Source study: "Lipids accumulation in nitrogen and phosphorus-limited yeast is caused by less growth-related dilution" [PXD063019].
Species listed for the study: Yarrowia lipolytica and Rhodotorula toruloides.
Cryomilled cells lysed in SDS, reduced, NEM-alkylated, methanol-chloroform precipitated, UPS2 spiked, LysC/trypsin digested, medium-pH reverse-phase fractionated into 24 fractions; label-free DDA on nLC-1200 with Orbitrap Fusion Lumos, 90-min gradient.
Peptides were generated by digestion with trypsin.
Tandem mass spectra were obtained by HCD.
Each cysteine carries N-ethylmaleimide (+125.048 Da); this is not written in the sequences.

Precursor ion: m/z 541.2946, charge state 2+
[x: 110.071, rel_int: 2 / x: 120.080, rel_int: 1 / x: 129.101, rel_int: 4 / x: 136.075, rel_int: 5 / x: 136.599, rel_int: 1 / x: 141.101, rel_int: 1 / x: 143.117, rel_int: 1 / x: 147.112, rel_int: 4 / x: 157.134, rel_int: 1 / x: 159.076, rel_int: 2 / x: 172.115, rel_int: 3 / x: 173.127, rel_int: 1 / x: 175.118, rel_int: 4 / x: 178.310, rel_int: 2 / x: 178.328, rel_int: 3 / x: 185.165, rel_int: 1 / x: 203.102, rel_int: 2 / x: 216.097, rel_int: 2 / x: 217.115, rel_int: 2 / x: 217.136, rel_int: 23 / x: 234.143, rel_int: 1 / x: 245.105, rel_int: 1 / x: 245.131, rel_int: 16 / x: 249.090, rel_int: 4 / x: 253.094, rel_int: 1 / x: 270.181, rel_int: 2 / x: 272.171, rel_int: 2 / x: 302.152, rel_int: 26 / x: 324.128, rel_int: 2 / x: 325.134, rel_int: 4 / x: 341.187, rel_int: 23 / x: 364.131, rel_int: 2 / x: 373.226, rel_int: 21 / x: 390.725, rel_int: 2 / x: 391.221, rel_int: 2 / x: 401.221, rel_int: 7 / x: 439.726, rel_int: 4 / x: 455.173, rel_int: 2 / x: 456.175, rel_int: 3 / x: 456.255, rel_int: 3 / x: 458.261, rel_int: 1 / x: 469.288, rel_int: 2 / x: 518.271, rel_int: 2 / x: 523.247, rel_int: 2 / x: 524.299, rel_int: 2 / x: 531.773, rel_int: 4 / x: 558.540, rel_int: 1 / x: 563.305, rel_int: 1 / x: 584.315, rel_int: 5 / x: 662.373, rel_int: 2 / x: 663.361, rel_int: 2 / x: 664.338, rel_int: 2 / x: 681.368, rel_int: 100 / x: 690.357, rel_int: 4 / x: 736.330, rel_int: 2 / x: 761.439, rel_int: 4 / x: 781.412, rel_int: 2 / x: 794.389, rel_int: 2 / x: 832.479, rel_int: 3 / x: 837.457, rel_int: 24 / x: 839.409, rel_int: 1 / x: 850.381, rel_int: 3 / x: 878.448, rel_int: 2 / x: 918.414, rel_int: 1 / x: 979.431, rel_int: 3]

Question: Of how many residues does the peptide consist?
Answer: It contains 10 residues.

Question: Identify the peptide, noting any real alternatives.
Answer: MIGVPPSQPR (0.99)

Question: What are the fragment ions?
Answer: 681.368 (y6); 302.152 (b3); 837.457 (y8); 217.136 (a2); 341.187 (y6++); 373.226 (a4); 245.131 (b2); 401.221 (b4); 584.315 (y5); 175.118 (y1); 216.097 (int SQ); 270.181 (int IGV); 272.171 (y2); 663.361 (y6-H2O); 390.725 (y7++)

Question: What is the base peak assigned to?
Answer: The identity of the m/z 681.368 peak is y6: the last 6 residues (PPSQPR), charge 1+.

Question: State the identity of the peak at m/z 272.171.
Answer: The peak at m/z 272.171 is the ion y2, which here means the last 2 residues (PR), charge 1+.

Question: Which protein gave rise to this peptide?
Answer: non-specific serine/threonine protein kinase (FGENESH: predicted gene_6.224, A0A0K3CJT3, Rhodotorula toruloides), residues 366 to 375; it is shared, with other genes numbering 2.

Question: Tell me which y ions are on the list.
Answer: y1, y2, y5, y6, y7 and y8.